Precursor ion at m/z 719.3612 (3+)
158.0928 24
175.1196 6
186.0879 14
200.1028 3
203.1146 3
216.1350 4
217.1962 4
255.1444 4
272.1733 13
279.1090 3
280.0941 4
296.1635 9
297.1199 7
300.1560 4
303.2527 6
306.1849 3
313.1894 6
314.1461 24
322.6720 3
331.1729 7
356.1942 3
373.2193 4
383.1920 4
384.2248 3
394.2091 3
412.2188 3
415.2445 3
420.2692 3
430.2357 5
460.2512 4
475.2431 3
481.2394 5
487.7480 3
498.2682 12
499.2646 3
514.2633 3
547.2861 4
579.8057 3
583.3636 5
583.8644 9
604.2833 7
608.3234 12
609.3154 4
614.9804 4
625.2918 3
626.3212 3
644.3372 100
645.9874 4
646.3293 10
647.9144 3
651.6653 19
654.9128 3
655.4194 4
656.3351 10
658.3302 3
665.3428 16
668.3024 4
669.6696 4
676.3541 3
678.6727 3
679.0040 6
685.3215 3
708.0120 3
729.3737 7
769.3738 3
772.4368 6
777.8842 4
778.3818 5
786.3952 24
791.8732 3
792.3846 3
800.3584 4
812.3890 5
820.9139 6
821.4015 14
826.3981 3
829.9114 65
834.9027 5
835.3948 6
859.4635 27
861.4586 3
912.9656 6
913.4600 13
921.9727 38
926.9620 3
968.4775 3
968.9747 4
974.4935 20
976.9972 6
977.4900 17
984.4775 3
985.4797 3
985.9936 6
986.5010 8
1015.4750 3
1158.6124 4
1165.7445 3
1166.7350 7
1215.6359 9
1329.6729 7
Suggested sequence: NAQK[Propionyl]SNQNGK[Propionyl]DSKPSSTPR
Est. probability: 90%
Other contenders: none
Modified residues: propionylation on K4 and propionylation on K10
Molecular formula: C87H146N30O34
Error: -0.0 ppm
Matched intensity: 73%
Bond coverage: 17 of 18
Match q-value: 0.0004
Neutral mass: 2155.062 Da
Fragment assignments:
y1	175.1196
y2	272.1733
y3	373.2193
y4	460.2512
y5	547.2861
y6	644.3372
y6(2+)	322.6720
y7	772.4368
y8	859.4635
y8(2+)	430.2357
y9	974.4935
y9(2+)	487.7480
y10	1158.6124
y10(2+)	579.8057
y11	1215.6359
y11(2+)	608.3234
y12	1329.6729
y12(2+)	665.3428
y13(2+)	729.3737
y14(2+)	786.3952
y15(2+)	829.9114
y16(2+)	921.9727
y16(3+)	614.9804
y17(2+)	985.9936
b2	186.0879
b3	314.1461
b4	498.2682
y2-17	255.1444
y3-17	356.1942
y6-18	626.3212
y12-18(2+)	656.3351
y14-17(2+)	777.8842
y15-18(2+)	820.9139
y15-17(2+)	821.4015
y16-18(2+)	912.9656
y16-17(2+)	913.4600
y17-18(2+)	976.9972
y17-17(2+)	977.4900
b3-17	297.1199
b4-17	481.2394
a2	158.0928
int(AQ)	200.1028
int(SK)	216.1350
int(K[Propionyl]D)	300.1560
int(QK[Propionyl])	313.1894
int(AQK[Propionyl])	384.2248
int(QK[Propionyl]SN)	514.2633
y14-17(2+) isotope	778.3818
y17(2+) isotope	986.5010

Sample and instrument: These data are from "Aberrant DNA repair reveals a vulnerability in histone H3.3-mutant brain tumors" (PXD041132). Species: Homo sapiens. Conditions of this sample: strain: U2OS; material: cells (histone gel bands from total extract). Peptides were generated by digestion with trypsin. Measured on Q Exactive HF (HCD).